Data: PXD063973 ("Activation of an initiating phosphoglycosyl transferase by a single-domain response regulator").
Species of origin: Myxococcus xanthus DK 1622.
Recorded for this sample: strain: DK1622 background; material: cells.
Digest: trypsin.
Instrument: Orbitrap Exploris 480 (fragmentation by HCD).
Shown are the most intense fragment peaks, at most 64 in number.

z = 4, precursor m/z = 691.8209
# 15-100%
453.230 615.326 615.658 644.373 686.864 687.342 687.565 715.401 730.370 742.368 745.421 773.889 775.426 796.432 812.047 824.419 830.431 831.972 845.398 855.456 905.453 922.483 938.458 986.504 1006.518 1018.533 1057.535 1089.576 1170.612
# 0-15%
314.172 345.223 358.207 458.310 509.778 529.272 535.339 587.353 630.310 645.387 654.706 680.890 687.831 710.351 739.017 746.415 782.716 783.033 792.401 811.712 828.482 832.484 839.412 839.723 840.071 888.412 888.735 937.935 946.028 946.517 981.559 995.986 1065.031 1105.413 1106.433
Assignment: TETSMSHDSEISSIDDAIRDIQEGK
Certainty: almost certain
Mods: none
Calculated mass: 2763.2505 Da
Intensity explained: 25%
Bond coverage: 12 of 24
Protein match: 3,4-dihydroxy-2-butanone 4-phosphate synthase (ribB, A0AAE6G099)
Location: 7-31
Taxon: Myxococcus xanthus
Neutral mass: 2763.254 Da
Fragment assignments:
845.398  y23^3
773.889  y14^2
812.047  y22^3+i
730.370  y13^2
686.864  y12^2
938.458  y17^2
830.431  y15^2
687.565  parent-NH3^4
811.712  y22^3
995.986  y18^2
739.017  y20^3
1105.413  b10
888.412  y24^3
630.310  y11^2
782.716  y21^3
Likely also present: GKVVDGDAIMAIC(+57.02)TGELVAR, charge 3, m/z 692.36; its peaks: y3 345.223, y4 458.310, y5 587.353, y6 644.373, b8 742.368, y7 745.421, b9 855.456, y8 905.453, b10 986.504, y9 1018.533, b11 1057.535, y10 1089.576, b12 1170.612